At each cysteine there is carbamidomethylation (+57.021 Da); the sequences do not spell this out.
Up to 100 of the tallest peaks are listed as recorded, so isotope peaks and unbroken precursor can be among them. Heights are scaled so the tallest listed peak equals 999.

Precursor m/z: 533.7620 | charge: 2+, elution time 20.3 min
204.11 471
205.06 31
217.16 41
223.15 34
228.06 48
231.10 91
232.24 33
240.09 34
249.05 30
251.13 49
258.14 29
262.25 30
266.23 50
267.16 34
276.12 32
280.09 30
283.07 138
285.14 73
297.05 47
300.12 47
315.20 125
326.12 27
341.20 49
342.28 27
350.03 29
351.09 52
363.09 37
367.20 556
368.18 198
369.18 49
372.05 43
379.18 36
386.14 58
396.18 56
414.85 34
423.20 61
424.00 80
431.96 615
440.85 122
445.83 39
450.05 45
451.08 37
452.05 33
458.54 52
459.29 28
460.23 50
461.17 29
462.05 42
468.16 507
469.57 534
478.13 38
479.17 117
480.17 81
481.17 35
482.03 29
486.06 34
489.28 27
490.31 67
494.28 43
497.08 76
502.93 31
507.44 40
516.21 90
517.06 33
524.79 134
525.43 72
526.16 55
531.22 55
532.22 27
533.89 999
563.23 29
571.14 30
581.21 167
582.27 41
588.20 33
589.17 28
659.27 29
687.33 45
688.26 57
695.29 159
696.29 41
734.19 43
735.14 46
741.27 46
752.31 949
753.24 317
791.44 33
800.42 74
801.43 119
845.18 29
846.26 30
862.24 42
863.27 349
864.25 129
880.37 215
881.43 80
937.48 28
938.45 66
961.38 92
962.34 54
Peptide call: DAQGNLTYGK - 0.99
Elemental formula: C45H71N13O17
Theoretical neutral mass: 1065.5091 Da
Error: +0.3 ppm
Intensity explained: 45%
From protein: Rap phosphatase (rapP, R9RWQ9)
Taxon: Bacillus subtilis
Precursor neutral mass: 1065.509 Da
Identified fragments: 204.11 y2, 297.05 b3-H2O, 315.20 b3, 367.20 y3, 368.18 y3+i, 372.05 b4, 440.85 y8²⁺, 468.16 y4, 486.06 b5, 524.79 prec-H2O²⁺, 563.23 y5-H2O, 581.21 y5, 695.29 y6, 696.29 y6+i, 752.31 y7, 753.24 y7+i, 846.26 b8-NH3, 863.27 b8, 864.25 b8+i, 880.37 y8, 881.43 y8+i

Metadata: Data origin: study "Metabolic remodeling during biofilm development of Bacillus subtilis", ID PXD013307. Taxon: Bacillus subtilis subsp. subtilis NCIB 3610 = ATCC 6051 = DSM 10. Conditions of this sample: strain: NCIB 3610; material: pellicle biofilm cells; time: 28 h. Digestion enzyme: trypsin. Which fragmentation method? HCD. Fragments were measured at unit resolution, so match them within 0.5 m/z.